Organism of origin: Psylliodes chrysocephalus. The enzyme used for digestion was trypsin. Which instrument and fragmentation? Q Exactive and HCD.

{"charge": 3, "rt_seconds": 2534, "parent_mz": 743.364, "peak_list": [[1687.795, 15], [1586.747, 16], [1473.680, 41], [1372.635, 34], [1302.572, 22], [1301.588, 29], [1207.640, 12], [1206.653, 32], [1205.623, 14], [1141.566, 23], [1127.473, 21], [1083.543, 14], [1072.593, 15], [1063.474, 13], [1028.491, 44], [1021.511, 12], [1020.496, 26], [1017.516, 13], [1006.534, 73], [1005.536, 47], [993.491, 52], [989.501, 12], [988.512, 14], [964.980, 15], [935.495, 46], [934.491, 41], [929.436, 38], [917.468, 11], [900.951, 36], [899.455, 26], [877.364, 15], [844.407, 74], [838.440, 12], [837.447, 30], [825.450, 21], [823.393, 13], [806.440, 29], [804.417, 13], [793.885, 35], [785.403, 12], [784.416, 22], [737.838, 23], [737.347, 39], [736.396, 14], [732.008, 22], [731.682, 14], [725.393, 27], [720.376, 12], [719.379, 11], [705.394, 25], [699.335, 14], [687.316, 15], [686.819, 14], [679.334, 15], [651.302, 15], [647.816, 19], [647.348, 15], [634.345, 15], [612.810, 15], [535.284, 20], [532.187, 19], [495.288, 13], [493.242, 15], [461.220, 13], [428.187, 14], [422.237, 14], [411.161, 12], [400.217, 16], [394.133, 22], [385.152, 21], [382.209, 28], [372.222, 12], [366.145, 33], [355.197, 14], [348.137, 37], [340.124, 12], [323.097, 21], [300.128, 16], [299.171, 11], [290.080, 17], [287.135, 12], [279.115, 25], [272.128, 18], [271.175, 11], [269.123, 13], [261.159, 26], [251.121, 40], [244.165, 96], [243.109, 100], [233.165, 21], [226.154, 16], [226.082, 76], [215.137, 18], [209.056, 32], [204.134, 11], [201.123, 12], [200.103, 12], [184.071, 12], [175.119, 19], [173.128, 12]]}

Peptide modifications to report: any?
Yes. What should be reported: carbamidomethylation on C11.

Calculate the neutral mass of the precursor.
The expression (m/z − 1.00728) × 3 evaluates to 2227.070 Da.

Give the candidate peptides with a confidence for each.
- NQGGAITLTAC(+57.02)IEDHQFQPK, 99%

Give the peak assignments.
b2-NH3: 226.08
y2-H2O: 226.15
b2: 243.11
y2: 244.17
int(GGAI): 299.17
b3: 300.13
b4-NH3: 340.12
y3-NH3: 355.20
y3: 372.22
b5-NH3: 411.16
b5: 428.19
y5: 647.35
y10++: 651.30
y11++: 686.82
y11++ M+1: 687.32
y12++: 737.35
y6: 784.42
y13++: 793.89
b9-H2O: 838.44
y14++: 844.41
y15++: 900.95
y17++: 964.98
y18++: 993.49
y8: 1028.49
y9: 1141.57
y10: 1301.59
y11: 1372.64
y12: 1473.68
y13: 1586.75
y14: 1687.80
Probable second peptide in the scan: MFSIAQTAVTTGTR, charge 2, m/z 742.38; its peaks: y1 175.12, b2 279.12, b3 366.15, y5 535.28, y7 705.39, y8 806.44, y9 934.49, y10 1005.54